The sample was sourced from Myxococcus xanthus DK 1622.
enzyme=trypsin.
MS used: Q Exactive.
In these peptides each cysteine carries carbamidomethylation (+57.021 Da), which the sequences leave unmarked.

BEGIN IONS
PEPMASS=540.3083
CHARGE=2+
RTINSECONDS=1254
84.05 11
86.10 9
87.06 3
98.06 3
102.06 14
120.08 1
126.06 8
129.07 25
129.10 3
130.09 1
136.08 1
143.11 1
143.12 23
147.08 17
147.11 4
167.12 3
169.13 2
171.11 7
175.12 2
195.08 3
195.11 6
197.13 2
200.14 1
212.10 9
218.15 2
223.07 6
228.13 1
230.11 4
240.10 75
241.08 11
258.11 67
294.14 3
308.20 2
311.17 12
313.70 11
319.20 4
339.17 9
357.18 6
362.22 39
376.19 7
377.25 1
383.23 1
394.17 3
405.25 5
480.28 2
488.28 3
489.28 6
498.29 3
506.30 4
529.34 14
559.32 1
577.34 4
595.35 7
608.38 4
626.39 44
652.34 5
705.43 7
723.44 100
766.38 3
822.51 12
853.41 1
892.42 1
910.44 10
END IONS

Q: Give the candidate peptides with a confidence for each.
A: EQVPPPLTAK
Match probability: 99%
Also possible: none close

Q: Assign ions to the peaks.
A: E-H2O immonium at 84.05; L/I immonium at 86.10; a1 at 102.06; y1-H2O at 129.10; y1-NH3 at 130.09; y1 at 147.11; int. PP-CO at 167.12; int. VP-CO at 169.13; int. PP at 195.11; int. VP at 197.13; y2-H2O at 200.14; y2 at 218.15; int. QV at 228.13; a2 at 230.11; b2-H2O at 240.10; b2-NH3 at 241.08; b2 at 258.11; int. PPL at 308.20; y6(2+) at 313.70; y3 at 319.20; b3-H2O at 339.17; b3 at 357.18; y7(2+) at 362.22; int. PLTA at 383.23; int. PPPL at 405.25; int. PPLTA at 480.28; int. PPPLT at 506.30; y5 at 529.34; int. PPPLTA at 577.34; y6-H2O at 608.38; y6 at 626.39; y7-H2O at 705.43; y7 at 723.44; y8 at 822.51

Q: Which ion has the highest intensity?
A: m/z 723.44, ion y7, the last 7 residues (PPPLTAK), charge 1+.